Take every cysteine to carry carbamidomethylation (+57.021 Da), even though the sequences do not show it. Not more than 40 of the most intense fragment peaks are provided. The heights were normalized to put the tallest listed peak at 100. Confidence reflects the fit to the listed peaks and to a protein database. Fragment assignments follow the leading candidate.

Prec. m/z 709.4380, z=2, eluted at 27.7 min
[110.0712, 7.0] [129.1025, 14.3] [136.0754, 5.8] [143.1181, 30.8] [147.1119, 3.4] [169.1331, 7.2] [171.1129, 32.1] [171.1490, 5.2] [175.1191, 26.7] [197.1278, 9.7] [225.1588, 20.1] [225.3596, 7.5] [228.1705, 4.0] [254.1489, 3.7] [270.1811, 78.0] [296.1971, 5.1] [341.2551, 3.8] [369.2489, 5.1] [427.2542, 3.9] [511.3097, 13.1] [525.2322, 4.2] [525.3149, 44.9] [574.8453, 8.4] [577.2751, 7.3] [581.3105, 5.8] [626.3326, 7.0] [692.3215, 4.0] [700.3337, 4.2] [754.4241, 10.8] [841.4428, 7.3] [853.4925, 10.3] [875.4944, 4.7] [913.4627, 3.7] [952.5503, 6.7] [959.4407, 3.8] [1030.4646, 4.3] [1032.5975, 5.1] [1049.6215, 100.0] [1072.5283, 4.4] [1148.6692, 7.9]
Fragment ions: 175.1191 y1, 511.3097 y4, 626.3326 y5, 754.4241 y6, 853.4925 y7, 427.2542 y7++, 1049.6215 y9, 525.3149 y9++, 574.8453 y10++, 171.1129 b2, 270.1811 b3, 369.2489 b4, 1032.5975 y9-NH3, 143.1181 a2, 341.2551 a4, 169.1331 int VP-CO, 197.1278 int VP, 228.1705 int VK, 296.1971 int VVP, 110.0712 imm(H)
First choice: GLVVPVVKDAHKR (prob. 99%)
Chemical formula: C64H112N20O16 | Intensity explained: 76% | Stretches of unproven order: G1-L2, P5-V6, A10-K12

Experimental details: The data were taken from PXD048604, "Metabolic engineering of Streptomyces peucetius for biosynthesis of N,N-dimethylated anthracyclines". Source organism: Streptomyces peucetius subsp. caesius. Protein cleavage by trypsin. The measurements used Q Exactive HF as the mass spectrometer and HCD for fragmentation.